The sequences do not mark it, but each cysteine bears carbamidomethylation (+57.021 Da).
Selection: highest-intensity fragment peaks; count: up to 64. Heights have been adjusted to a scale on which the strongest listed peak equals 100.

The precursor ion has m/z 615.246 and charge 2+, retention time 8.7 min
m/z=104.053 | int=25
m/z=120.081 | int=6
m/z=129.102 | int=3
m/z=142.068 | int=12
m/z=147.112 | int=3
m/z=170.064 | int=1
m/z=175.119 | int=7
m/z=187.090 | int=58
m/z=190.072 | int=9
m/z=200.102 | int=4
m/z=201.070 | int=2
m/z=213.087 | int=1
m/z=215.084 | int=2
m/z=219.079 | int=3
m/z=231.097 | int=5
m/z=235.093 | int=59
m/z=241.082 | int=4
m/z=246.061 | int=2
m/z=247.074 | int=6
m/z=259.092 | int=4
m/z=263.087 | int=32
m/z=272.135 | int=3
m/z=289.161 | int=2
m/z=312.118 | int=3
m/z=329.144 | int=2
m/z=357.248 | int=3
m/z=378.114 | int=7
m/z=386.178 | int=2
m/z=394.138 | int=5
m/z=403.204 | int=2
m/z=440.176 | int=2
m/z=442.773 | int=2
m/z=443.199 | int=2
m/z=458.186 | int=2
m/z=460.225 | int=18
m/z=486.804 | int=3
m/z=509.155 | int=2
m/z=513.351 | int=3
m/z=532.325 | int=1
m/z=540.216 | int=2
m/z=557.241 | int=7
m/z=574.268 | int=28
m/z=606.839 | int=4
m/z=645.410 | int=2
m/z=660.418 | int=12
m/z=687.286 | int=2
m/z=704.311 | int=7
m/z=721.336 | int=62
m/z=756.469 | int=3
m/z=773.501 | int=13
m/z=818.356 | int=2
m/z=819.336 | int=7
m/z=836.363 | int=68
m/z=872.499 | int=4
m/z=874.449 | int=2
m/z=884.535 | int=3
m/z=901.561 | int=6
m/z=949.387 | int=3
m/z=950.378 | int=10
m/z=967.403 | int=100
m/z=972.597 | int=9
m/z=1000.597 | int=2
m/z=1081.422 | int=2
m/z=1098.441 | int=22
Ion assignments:
- 967.403: y8
- 836.363: y7
- 721.336: y6
- 235.093: a2
- 263.087: b2
- 574.268: y5
- 104.053: imm(M)
- 1098.441: y9
- 460.225: y4
- 950.378: y8-17
- 175.119: y1
- 819.336: y7-17
- 378.114: internal-MMD
- 704.311: y6-17
- 557.241: y5-17
- 120.081: imm(F)
- 247.074: internal-MD
- 949.387: y8-18
- 219.079: internal-MD-28
- 272.135: y2-17
- 443.199: y4-17
- 403.204: y3
- 289.161: y2
- 1081.422: y9-17
- 386.178: y3-17
- 509.155: b4
- 818.356: y7-18
Matches:
1. MMMDFNGNNR, confident, 99%
Elemental formula: C48H76N16O16S3; Theoretical neutral mass: 1228.4787 Da; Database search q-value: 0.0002; Order not shown by the fragments: none

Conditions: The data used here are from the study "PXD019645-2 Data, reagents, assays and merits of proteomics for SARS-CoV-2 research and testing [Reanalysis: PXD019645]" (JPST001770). Proteins were subjected to digestion with trypsin. The experiment used Orbitrap Fusion Lumos as its mass spectrometer.